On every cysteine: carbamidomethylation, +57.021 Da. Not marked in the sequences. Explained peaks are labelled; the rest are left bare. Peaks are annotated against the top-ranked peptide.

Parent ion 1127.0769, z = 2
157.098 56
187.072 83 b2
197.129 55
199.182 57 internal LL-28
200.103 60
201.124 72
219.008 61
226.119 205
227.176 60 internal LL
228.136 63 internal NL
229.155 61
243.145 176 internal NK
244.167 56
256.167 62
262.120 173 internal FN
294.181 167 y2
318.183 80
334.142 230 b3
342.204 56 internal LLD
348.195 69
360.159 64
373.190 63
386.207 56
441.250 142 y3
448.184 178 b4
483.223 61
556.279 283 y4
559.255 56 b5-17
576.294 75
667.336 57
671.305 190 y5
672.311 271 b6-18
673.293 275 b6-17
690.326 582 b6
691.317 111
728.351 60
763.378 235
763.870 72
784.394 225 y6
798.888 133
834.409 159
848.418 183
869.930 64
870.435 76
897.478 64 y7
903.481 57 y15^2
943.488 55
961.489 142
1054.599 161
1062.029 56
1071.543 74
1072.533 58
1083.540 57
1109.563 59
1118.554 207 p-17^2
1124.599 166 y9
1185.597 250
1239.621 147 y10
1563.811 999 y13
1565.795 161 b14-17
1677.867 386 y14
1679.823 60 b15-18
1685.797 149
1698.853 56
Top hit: DAFNKNPNLDNLLLDDFFK (secure)
Mods: none; Molecular formula: C103H153N25O32; Precursor error: +12.4 ppm; Matched intensity: 62%; Bond coverage: 13 of 18; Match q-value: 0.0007; Measured neutral mass: 2252.139 Da

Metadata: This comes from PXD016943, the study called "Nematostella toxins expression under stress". Taxon: Nematostella vectensis. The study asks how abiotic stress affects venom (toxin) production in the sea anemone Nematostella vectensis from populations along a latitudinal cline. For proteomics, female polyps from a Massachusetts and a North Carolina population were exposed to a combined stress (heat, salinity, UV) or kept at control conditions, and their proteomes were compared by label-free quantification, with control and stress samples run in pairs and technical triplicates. The sample: material: whole polyps (3 females pooled); strain: North Carolina population; treatment: control (20 °C, normal conditions). Digestion enzyme: trypsin. Spectra from Q Exactive, fragmentation method HCD.